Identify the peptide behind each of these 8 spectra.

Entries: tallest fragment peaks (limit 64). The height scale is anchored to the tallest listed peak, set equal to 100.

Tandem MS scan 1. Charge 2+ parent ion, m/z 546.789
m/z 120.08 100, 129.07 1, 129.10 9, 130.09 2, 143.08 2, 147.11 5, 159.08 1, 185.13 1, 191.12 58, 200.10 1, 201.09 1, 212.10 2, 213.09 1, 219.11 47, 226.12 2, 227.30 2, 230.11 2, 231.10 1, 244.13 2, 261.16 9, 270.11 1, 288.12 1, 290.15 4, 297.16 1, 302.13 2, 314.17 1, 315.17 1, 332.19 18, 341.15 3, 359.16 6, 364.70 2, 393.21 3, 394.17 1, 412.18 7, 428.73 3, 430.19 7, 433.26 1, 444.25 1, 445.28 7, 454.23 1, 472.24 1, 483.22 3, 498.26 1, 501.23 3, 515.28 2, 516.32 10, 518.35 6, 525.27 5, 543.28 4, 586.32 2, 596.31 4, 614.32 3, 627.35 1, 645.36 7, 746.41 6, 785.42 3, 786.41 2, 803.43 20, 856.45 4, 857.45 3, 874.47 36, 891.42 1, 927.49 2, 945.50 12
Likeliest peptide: FAAGTEAIANK
Reliability: high, 99%
Modified residues: none
Peaks accounted for: 120.08 = immonium F, 129.07 = internal AG, 129.10 = y1-H2O, 130.09 = y1-NH3, 143.08 = internal AA, 147.11 = y1, 159.08 = internal GT, 185.13 = internal AI, 191.12 = a2, 200.10 = internal AAG, 201.09 = internal EA, 212.10 = internal AGT-H2O, 213.09 = internal TE-H2O, 219.11 = b2, 230.11 = internal AGT, 231.10 = internal TE, 244.13 = y2-NH3, 261.16 = y2, 270.11 = internal GTE-H2O, 288.12 = internal GTE, 290.15 = b3, 302.13 = internal TEA, 314.17 = internal EAI, 315.17 = y3-NH3, 332.19 = y3, 359.16 = internal AGTE, 364.70 = y7-H2O(2+), 393.21 = y8-H2O(2+), 428.73 = y9-H2O(2+), 445.28 = y4, 516.32 = y5, 627.35 = y6-H2O, 645.36 = y6, 746.41 = y7, 785.42 = y8-H2O, 786.41 = y8-NH3, 803.43 = y8, 856.45 = y9-H2O, 857.45 = y9-NH3, 874.47 = y9, 927.49 = y10-H2O, 945.50 = y10

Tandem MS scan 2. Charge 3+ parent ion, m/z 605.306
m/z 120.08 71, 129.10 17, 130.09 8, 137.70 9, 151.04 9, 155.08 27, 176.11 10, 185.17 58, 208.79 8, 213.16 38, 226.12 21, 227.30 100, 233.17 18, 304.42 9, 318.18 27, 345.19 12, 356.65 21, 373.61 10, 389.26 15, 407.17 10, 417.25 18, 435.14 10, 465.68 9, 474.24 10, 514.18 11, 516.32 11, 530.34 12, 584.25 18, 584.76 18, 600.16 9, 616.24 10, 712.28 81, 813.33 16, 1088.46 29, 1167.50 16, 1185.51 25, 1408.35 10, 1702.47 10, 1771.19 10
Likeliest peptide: VILFGVPGAFTPTC(mmts)SMK
Reliability: fairly high, 90%
Modified residues: methylthio (MMTS) blocking on C14
Peaks accounted for: 120.08 = immonium F, 129.10 = y1-H2O, 130.09 = y1-NH3, 155.08 = internal PG, 185.17 = a2, 213.16 = b2, 226.12 = internal PGA, 318.18 = internal LFG, 356.65 = y6(2+), 407.17 = y7(2+), 417.25 = internal LFGV, 435.14 = internal PTC(mmts)S, 474.24 = internal PGAFT, 514.18 = y4, 530.34 = b5, 584.25 = y11-H2O(2+), 584.76 = y11-H2O(2+) iso1, 712.28 = y6, 813.33 = y7, 1088.46 = y10, 1167.50 = y11-H2O, 1185.51 = y11

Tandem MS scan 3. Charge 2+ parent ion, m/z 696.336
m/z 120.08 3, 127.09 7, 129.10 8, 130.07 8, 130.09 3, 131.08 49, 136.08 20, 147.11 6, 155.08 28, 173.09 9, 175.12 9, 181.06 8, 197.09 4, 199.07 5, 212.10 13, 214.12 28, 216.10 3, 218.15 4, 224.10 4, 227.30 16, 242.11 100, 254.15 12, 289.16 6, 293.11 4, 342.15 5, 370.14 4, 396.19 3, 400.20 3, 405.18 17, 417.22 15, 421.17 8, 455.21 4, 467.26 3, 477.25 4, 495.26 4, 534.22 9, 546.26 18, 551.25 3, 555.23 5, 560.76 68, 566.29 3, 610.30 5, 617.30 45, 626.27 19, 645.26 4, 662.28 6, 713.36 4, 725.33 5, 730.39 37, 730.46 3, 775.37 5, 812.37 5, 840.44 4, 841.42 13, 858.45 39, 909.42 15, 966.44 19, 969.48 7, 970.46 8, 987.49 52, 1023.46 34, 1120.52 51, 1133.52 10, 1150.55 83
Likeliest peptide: ATVPGGPSVAC(mmts)STAK
Reliability: high, 99%
Modified residues: methylthio (MMTS) blocking on C11
Peaks accounted for: 129.10 = y1-H2O, 130.09 = y1-NH3, 147.11 = y1, 155.08 = b2-H2O, 173.09 = b2, 212.10 = internal PGG, 218.15 = y2, 224.10 = internal GPS-H2O, 242.11 = internal GPS, 254.15 = b3-H2O, 396.19 = internal PGGPS, 455.21 = y9(2+), 495.26 = internal PGGPSV, 555.23 = y5, 560.76 = y12(2+), 610.30 = y13(2+), 626.27 = y6, 725.33 = y7, 812.37 = y8, 909.42 = y9, 966.44 = y10, 1023.46 = y11, 1120.52 = y12

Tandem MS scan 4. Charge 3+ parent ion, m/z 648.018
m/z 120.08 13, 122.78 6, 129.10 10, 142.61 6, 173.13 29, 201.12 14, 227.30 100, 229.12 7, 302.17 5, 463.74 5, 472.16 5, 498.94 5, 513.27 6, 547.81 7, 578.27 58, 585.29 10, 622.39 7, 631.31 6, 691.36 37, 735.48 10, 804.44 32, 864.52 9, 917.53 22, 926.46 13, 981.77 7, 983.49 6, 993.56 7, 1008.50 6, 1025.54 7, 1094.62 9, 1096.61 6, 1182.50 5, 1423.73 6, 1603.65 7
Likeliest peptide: IDGVEALNNVLLIGMTNR
Reliability: fairly high, 90%
Modified residues: none
Peaks accounted for: 201.12 = a2, 229.12 = b2, 578.27 = y5, 585.29 = b6, 691.36 = y6, 804.44 = y7, 917.53 = y8, 926.46 = b9, 1008.50 = b10-NH3

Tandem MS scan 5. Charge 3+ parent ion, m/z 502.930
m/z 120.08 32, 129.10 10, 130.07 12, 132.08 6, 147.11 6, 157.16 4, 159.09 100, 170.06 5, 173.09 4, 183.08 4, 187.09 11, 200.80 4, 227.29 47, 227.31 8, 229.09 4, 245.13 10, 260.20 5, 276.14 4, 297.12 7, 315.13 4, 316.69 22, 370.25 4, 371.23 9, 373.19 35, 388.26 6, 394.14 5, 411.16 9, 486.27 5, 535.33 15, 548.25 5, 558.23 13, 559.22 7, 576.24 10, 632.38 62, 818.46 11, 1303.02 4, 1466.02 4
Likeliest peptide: EANNFLWPFQLK
Reliability: high, 99%
Modified residues: none
Peaks accounted for: 120.08 = immonium F, 129.10 = y1-H2O, 147.11 = y1, 159.09 = immonium W, 173.09 = a2, 183.08 = b2-H2O, 229.09 = internal NN, 245.13 = internal PF, 260.20 = y2, 276.14 = internal FQ, 297.12 = b3-H2O, 315.13 = b3, 316.69 = y5(2+), 370.25 = y3-H2O, 371.23 = y3-NH3, 373.19 = internal PFQ, 388.26 = y3, 411.16 = b4-H2O, 486.27 = internal PFQL, 535.33 = y4, 548.25 = a5, 558.23 = b5-H2O, 559.22 = b5-NH3, 576.24 = b5, 632.38 = y5, 818.46 = y6

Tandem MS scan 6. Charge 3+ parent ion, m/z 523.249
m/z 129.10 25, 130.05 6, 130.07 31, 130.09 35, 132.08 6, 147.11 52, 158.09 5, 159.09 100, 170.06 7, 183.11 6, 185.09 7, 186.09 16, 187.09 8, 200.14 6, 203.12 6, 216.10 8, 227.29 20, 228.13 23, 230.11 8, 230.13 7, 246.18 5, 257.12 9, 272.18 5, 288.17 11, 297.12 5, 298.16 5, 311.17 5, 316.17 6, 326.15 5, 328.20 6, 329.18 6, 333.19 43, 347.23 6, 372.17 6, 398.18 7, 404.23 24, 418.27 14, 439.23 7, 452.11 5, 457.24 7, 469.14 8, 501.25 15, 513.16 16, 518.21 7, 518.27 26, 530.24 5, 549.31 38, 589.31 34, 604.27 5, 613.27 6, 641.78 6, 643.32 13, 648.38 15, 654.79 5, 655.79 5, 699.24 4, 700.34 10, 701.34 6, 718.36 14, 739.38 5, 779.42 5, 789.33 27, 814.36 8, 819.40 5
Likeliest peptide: LPSAC(mmts)VGDMVMATVK
Reliability: high, 99%
Modified residues: methylthio (MMTS) blocking on C5
Peaks accounted for: 129.10 = y1-H2O, 130.09 = y1-NH3, 147.11 = y1, 246.18 = y2, 347.23 = y3, 418.27 = y4, 518.21 = b5, 549.31 = y5, 648.38 = y6, 779.42 = y7, 789.33 = b8

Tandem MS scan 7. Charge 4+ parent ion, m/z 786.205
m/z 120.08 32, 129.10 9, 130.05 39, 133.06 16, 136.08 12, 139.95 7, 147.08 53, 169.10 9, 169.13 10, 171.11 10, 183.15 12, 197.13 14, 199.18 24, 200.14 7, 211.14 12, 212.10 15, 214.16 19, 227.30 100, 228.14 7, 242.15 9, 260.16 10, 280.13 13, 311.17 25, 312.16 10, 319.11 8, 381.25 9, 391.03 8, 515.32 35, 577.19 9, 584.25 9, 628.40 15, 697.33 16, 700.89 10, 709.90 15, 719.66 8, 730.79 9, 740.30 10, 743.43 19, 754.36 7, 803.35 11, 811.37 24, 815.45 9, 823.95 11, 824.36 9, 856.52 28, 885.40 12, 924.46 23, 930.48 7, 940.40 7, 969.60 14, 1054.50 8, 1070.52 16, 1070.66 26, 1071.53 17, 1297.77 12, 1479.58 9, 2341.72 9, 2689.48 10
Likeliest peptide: QISPVPIHLSIYSPNVVNLTLIDLPGLTK
Reliability: fairly high, 90%
Modified residues: none
Peaks accounted for: 129.10 = y1-H2O, 136.08 = immonium Y, 214.16 = a2, 242.15 = b2, 311.17 = b3-H2O, 312.16 = b3-NH3, 381.25 = internal LPGL, 515.32 = y5, 628.40 = y6, 709.90 = b13-NH3(2+), 743.43 = y7, 823.95 = b15(2+), 856.52 = y8, 969.60 = y9, 1070.66 = y10, 1297.77 = y12

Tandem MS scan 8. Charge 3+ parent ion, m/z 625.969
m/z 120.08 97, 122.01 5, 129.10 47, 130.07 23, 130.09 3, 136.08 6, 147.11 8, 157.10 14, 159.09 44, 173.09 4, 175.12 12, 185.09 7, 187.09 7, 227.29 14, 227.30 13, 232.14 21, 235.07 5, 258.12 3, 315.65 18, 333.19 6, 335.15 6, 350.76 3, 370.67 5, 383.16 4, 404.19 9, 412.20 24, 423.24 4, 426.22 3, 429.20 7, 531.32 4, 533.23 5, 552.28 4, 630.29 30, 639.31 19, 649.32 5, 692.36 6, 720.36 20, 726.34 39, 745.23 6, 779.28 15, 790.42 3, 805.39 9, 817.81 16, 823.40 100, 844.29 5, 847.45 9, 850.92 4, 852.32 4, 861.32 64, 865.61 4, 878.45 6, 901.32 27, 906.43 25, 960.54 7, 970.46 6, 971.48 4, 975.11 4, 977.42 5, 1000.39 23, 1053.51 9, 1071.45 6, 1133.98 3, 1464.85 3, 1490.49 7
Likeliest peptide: KYDLEAWFPSSETFR
Reliability: high, 99%
Modified residues: none
Peaks accounted for: 120.08 = immonium F, 136.08 = immonium Y, 157.10 = internal PS-CO, 159.09 = immonium W, 175.12 = y1, 185.09 = internal PS, 258.12 = internal AW, 412.20 = y7(2+), 423.24 = y3, 429.20 = internal DLEA, 552.28 = y4, 639.31 = y5, 649.32 = b5, 692.36 = a6, 720.36 = b6, 726.34 = y6, 805.39 = y7-H2O, 823.40 = y7, 878.45 = a7, 906.43 = b7, 970.46 = y8, 1053.51 = b8

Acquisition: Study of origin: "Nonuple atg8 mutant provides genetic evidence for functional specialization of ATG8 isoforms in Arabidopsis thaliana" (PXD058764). Taxonomy: Arabidopsis thaliana. Sample details: strain: Col-0; material: seedlings, 7-day-old; extract: streptavidin pull-down of biotinylated proteins, on-bead trypsin digest. Proteolysis was carried out with trypsin. Mass spectrometer Orbitrap Exploris 480, fragmentation HCD.